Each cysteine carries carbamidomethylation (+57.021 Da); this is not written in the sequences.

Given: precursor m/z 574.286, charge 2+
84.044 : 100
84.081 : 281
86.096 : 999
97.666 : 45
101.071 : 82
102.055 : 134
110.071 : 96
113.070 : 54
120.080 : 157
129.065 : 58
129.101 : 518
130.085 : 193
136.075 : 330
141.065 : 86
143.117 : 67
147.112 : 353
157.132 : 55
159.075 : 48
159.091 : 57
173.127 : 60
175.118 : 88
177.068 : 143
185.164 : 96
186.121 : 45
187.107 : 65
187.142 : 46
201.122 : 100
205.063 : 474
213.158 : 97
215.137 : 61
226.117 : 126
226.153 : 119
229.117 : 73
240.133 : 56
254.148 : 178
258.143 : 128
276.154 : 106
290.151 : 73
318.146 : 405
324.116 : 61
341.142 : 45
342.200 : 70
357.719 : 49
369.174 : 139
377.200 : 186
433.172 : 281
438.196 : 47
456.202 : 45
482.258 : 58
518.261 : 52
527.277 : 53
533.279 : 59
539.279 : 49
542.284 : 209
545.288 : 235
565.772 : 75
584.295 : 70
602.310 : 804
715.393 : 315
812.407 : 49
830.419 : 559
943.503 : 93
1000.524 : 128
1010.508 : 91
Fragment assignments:
- y1, 147.112
- y2, 276.154
- y3, 377.200
- y5, 545.288
- y6, 602.310
- y7, 715.393
- y8, 830.419
- y9, 943.503
- y10, 1000.524
- b2, 205.063
- b3, 318.146
- b4, 433.172
- y1-H2O, 129.101
- y1-NH3, 130.085
- y2-H2O, 258.143
- y5-H2O, 527.277
- y6-H2O, 584.295
- y8-H2O, 812.407
- b2-CH4SO, 141.065
- b3-CH4SO, 254.148
- b4-CH4SO, 369.174
- b5-CH4SO, 482.258
- b6-CH4SO, 539.279
- a2, 177.068
- a3, 290.151
- parent-CH4SO 2+, 542.284
- parent-NH3 2+, 565.772
- LD-CO internal, 201.122
- GPA internal, 226.117
- LD internal, 229.117
- LDI internal, 342.200
- imm E-H2O, 84.044
- imm K-NH3, 84.081
- imm L/I, 86.096
- imm E, 102.055
Best match: M(ox)GLDIGPATEK
Certainty: 99%
PTMs: oxidation on M1
Chemical formula: C48H82N12O18S
Share of listed intensity explained: 78%

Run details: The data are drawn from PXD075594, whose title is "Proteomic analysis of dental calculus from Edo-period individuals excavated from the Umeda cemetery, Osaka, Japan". Experimental condition: organism: Homo sapiens; material: dental calculus (archaeological). Proteins were cut into peptides with trypsin. The peptide ions were fragmented by HCD; the mass spectrometer was Q Exactive Plus.